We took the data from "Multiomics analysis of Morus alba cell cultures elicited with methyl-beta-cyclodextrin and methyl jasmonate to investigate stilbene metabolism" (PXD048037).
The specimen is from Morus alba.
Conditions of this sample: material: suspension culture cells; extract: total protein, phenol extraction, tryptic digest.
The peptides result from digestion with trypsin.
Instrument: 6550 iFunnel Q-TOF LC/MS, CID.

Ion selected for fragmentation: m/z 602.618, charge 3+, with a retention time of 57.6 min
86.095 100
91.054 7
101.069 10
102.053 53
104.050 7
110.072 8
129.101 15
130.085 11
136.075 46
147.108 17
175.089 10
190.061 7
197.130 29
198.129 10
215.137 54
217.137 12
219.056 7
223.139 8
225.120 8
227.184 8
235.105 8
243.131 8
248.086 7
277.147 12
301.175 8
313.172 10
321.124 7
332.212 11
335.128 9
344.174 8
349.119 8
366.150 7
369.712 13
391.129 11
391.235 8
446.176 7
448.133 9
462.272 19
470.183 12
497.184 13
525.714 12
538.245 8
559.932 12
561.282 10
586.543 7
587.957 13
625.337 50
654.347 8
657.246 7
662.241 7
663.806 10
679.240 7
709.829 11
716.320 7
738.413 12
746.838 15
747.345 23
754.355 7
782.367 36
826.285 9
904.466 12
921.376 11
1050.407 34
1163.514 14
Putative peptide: EIAGNHSDDEIYAMLK (confidence 0.90)
Modifications: none
Theoretical neutral mass: 1804.8302 Da
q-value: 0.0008
From protein: GBF-interacting protein 1 N-terminal domain-containing protein (L484_004857, W9QMQ8)
Measured neutral mass: 1804.832 Da
Ions assigned:
Imm-L/I	86.095
a_1	102.053
Imm-M	104.050
Imm-H	110.072
y_1-H2O	129.101
y_1-NH3	130.085
Imm-Y	136.075
a_2	215.137
b_2-H2O	225.120
YA internal	235.105
b_2	243.131
y_5 2+	313.172
y_6 2+	369.712
y_3	391.235
y_4	462.272
b_9 2+	470.183
b_10-H2O 2+	525.714
y_5	625.337
y_12-NH3 2+	709.829
y_6	738.413
y_13 2+	746.838
y_13 2+ isotope	747.345
y_14 2+	782.367
b_9-H2O	921.376
b_10-H2O	1050.407
b_11-H2O	1163.514